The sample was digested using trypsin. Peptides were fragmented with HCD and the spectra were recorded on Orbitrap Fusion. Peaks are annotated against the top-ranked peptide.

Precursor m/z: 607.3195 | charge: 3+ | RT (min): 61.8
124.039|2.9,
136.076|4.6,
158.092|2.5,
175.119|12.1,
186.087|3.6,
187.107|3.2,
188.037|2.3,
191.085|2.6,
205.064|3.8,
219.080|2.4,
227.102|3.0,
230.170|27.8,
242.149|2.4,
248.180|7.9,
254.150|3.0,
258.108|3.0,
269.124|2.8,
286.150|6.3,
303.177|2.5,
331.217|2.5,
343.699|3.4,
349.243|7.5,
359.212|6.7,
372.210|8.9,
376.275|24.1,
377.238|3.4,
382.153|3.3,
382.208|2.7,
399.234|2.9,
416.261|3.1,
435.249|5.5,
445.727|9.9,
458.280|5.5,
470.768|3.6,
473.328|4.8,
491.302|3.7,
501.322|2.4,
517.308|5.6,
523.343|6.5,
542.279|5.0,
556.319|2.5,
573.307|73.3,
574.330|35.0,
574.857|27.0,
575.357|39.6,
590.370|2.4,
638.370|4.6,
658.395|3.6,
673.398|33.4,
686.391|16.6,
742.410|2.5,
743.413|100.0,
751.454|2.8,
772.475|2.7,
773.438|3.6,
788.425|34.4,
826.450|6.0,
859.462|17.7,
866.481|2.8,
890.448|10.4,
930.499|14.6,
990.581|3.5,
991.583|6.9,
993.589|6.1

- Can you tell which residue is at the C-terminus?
  R (arginine).

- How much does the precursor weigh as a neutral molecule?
  Multiplying (m/z − 1.00728) by 3 gives a neutral mass of 1818.937 Da.

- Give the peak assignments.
  175.12 y1 +R
303.18 y2 +Q
416.26 y3 +L
517.31 y4 +T
574.33 y5 +G
673.40 y6 +V
788.43 y7 +D
859.46 y8 +A
930.50 y9 +A
359.21 b1 +[+229.1629]-E
458.28 b2 +V
573.31 b3 +D
686.39 b4 +I
743.41 b5 +G
890.45 b6 +M[+15.9949]
158.09 y1-NH3
286.15 y2-NH3
399.23 y3-NH3
556.32 y5-H2O
826.45 b6-CH4SO
331.22 a1
658.40 a4
191.09 internal M[+15.9949]A-CO
205.06 internal GM[+15.9949]
219.08 internal M[+15.9949]A
242.15 internal LQ
258.11 internal AAD
230.17 tag ion

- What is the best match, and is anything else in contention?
  [+229.1629]-EVDIGM[+15.9949]AADVGTLQR
Probability: 0.99
Lower-ranked matches: none found